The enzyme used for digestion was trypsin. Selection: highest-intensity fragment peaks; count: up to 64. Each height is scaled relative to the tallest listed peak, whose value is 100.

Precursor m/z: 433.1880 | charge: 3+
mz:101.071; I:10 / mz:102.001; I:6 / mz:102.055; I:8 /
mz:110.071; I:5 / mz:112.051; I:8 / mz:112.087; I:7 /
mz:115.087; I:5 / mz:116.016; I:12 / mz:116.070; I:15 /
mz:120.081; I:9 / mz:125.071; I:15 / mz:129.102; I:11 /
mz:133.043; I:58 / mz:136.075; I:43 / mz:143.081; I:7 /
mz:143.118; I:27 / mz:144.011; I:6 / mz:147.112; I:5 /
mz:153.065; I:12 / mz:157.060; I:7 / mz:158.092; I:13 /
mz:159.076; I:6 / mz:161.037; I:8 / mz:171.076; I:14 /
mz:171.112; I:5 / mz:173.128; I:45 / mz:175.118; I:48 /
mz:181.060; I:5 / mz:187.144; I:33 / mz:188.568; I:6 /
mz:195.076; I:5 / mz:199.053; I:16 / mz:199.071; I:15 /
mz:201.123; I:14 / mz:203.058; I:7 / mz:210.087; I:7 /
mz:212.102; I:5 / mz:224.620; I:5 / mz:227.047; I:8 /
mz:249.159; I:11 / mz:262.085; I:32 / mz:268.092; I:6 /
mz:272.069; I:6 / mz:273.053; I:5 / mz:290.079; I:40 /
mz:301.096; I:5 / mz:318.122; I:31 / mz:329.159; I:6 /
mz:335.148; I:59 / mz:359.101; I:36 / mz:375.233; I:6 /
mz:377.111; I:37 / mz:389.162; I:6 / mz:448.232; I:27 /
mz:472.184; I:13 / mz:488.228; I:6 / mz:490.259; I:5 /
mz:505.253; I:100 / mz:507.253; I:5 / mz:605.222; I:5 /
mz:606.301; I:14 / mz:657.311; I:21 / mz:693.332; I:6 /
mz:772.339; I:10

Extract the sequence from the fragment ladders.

The precursor ion at m/z 433.1880 carries charge 3+, so its neutral mass is 1296.542 Da.

We read the y series from the C-terminus, starting from water plus a proton (19.018):
y1 175.118: +156.100 = R
y2 335.148: +160.030 = C(+57.02)
y3 448.232: +113.084 = L/I
y4 505.253: +57.021 = G
y5 606.301: +101.048 = T
y6 693.332: +87.031 = S
Remainder from the last y ion to MH+: 604.22 = a gap that this step does not resolve

b-ion ladder, read starting at the N-terminus, from a single proton (1.007):
b2 290.079: +289.072 = a mass that would fit C(+57.02) + E
b3 377.111: +87.032 = S
b5 605.222: +228.111 = a mass that would fit D + L/I, or E + V, or M + P

That gives <gap 289.072>S<gap 228.111>STGLC[Carbamidomethyl]R; these steps do not settle the rest. Leu and Ile weigh the same, so both are written L.

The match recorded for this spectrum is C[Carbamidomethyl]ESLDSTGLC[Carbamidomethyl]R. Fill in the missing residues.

- C[Carbamidomethyl]E: calculated 289.073, observed 289.072
- LD: calculated 228.111, observed 228.111
Peptide mass: 1296.544 Da (calculated).

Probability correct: 99%
Ion assignments: 175.118 (y1); 335.148 (y2); 448.232 (y3); 224.620 (y3^2); 505.253 (y4); 606.301 (y5); 693.332 (y6); 290.079 (b2); 377.111 (b3); 605.222 (b5); 158.092 (y1-NH3); 318.122 (y2-NH3); 488.228 (y4-NH3); 272.069 (b2-H2O); 359.101 (b3-H2O); 472.184 (b4-H2O); 133.043 (a1); 262.085 (a2); 143.118 (int. GL-CO); 159.076 (int. TG); 171.112 (int. GL); 173.128 (int. SL-CO); 201.123 (int. SL); 102.055 (immonium E); 112.087 (immonium R-NH3)